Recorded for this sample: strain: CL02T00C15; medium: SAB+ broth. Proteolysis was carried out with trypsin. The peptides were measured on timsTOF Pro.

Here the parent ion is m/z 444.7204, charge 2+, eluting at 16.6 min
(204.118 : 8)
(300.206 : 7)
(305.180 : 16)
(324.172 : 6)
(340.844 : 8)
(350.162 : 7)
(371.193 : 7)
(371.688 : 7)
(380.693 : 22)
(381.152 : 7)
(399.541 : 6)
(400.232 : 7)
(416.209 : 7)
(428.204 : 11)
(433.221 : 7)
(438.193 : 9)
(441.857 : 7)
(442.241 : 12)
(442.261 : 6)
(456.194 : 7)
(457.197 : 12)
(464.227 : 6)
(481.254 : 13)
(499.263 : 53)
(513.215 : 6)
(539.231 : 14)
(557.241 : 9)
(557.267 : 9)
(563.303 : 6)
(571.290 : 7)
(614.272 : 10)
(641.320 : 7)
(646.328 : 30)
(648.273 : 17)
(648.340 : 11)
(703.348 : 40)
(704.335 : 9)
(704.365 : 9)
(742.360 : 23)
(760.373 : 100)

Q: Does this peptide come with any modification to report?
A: No, there is none to report.

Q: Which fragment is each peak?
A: y3 = 305.180, y8-H2O 2+ = 371.688, y8 2+ = 380.693, y9 2+ = 416.209, y4 = 442.241, y5-H2O = 481.254, y5 = 499.263, y6 = 646.328, y7 = 703.348, y8-H2O = 742.360, y8 = 760.373

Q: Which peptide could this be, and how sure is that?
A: GAGGFGHTGK
Confidence in the match: confident